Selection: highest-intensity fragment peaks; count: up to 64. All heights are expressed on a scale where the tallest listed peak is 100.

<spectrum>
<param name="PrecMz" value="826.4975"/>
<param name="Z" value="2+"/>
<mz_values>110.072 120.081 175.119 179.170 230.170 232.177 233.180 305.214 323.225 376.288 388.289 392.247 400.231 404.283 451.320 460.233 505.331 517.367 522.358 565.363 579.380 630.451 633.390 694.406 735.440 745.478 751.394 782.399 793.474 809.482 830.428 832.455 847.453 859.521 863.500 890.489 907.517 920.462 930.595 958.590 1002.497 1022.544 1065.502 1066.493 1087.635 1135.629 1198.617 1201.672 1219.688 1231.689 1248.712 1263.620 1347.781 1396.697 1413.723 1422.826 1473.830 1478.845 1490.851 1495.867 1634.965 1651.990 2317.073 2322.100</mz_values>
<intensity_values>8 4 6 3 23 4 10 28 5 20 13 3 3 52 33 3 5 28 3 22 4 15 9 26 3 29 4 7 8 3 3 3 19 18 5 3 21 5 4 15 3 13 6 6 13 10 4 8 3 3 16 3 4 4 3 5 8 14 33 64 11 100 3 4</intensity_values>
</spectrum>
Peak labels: 451.32 = y1, 565.36 = y2, 694.41 = y3, 793.47 = y4, 907.52 = y5, 1022.54 = y6, 1135.63 = y7, 1248.71 = y8, 404.28 = b1, 517.37 = b2, 630.45 = b3, 745.48 = b4, 859.52 = b5, 958.59 = b6, 1087.64 = b7, 1201.67 = b8, 890.49 = y5-NH3, 1231.69 = y8-NH3, 376.29 = a1, 930.60 = a6, 1651.99 = parent, 305.21 = intact tag
Possible peptides:
- [+304.2071]-VLLDNVENK[+304.2071] [99%]
PTMs: a TMTpro tag on the N-terminus and a TMTpro tag on K9 | Chemical formula: C61[13C]14H128N14[15N]4O22 | Monoisotopic mass: 1650.9802 Da | Error: +0.2 ppm | Backbone bonds with an ion: 8 of 8 | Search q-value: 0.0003 | Taxon: Python bivittatus | Precursor neutral mass: 1650.980 Da | Order taken from the database: none

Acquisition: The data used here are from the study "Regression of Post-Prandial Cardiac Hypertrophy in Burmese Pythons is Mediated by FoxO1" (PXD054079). Sample: Python bivittatus. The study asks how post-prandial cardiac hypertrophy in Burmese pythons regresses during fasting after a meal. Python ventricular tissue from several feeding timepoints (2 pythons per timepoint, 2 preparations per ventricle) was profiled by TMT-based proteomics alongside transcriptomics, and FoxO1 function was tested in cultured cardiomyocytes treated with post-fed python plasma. The sample: material: heart ventricle tissue; mixed: pooled feeding timepoints (TMT multiplex). The proteins were cleaved with trypsin. Analysis was carried out on Q Exactive HF-X. Multiply charged fragments may be listed at their singly charged m/z, since the data were charge-deconvoluted.